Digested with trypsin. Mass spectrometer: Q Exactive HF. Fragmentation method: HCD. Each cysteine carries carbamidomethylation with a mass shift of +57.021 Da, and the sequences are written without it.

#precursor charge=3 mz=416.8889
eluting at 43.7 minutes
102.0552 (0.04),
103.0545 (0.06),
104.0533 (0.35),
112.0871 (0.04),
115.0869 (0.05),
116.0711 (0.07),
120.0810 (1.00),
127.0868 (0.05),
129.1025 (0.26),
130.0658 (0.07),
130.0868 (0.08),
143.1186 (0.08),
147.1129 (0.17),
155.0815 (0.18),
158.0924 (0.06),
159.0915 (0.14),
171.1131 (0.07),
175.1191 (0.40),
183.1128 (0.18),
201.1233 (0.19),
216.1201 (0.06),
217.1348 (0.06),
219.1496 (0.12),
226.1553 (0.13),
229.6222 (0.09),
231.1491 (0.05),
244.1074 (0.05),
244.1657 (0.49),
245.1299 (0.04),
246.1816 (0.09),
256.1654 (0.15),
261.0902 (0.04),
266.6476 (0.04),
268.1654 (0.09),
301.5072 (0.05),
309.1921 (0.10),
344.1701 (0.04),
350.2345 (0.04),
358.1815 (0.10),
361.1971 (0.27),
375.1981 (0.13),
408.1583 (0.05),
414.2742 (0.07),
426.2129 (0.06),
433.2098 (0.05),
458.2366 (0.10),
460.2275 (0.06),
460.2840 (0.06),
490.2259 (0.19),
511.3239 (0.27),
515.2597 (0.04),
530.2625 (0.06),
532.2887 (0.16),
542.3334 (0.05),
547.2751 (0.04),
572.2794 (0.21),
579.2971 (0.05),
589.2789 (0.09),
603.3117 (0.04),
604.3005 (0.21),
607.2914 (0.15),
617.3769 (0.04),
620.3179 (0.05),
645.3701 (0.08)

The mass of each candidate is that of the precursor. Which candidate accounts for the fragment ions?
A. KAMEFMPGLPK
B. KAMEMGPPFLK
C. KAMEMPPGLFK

It is A, KAMEFMPGLPK.

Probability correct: 0.99
Assignments: 147.1129 is y1, 244.1657 is y2, 414.2742 is y4, 511.3239 is y5, 256.1654 is y5++, 460.2275 is b4, 607.2914 is b5, 129.1025 is y1-H2O, 130.0868 is y1-NH3, 226.1553 is y2-H2O, 183.1128 is b2-NH3, 589.2789 is b5-H2O, 579.2971 is a5, 268.1654 is internal PGL, 408.1583 is internal MEF, 102.0552 is Imm-E, 104.0533 is Imm-M, 120.0810 is Imm-F